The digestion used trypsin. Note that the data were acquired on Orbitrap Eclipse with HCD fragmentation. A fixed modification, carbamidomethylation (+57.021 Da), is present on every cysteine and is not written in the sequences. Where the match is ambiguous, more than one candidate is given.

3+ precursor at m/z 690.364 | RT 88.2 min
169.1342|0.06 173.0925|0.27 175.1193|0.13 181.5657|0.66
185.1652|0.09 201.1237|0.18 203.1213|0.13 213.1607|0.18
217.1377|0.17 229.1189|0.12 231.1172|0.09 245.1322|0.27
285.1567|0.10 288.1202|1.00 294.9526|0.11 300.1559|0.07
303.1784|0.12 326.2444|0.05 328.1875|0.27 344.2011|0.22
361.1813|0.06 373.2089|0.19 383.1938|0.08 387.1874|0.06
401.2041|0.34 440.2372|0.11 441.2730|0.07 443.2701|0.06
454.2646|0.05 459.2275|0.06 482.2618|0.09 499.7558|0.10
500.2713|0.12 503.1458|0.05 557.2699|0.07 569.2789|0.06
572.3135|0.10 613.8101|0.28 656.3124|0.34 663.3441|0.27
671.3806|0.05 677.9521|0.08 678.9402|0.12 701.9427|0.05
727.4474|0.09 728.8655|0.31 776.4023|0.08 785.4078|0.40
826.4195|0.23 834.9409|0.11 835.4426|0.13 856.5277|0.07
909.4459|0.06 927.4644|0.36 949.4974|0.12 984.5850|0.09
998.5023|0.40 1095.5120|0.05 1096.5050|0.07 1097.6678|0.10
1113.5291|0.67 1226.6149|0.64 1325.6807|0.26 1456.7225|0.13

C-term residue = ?
That is arginine (R).

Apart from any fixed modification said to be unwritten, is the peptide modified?
Yes, the peptide is modified: acetylation on K13.

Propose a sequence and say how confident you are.
TADLVLMVLDATK[+42.0106]SEHQR (confidence 99%)

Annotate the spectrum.
175.12 y_1 | 303.18 y_2 | 440.24 y_3 | 569.28 y_4 | 656.31 y_5 | 826.42 y_6 | 927.46 y_7 | 998.50 y_8 | 499.76 y_8(2+) | 1113.53 y_9 | 557.27 y_9(2+) | 1226.61 y_10 | 613.81 y_10(2+) | 1325.68 y_11 | 663.34 y_11(2+) | 1456.72 y_12 | 728.87 y_12(2+) | 785.41 y_13(2+) | 834.94 y_14(2+) | 173.09 b_2 | 288.12 b_3 | 401.20 b_4 | 500.27 b_5 | 1095.51 y_9-H2O | 1096.51 y_9-NH3 | 776.40 y_13-H2O(2+) | 383.19 b_4-H2O | 482.26 b_5-H2O | 373.21 a_4 | 185.17 LV-CO internal | 201.12 DL-CO internal | 203.12 MV-CO internal | 213.16 LV internal | 217.14 LM-CO internal | 229.12 DL internal | 231.12 MV internal | 245.13 LM internal | 300.16 ADL internal | 326.24 LVL internal | 328.19 DLV internal | 344.20 VLM internal | 387.19 K[+42.0106]SE internal | 441.27 DLVL internal | 443.27 VLMV internal | 459.23 MVLD internal | 835.44 y_14(2+) M+1

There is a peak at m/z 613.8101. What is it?
m/z 613.8101 is identified as y_10(2+), representing the last 10 residues (LDATKSEHQR), charge 2+.

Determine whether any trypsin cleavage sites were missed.
None.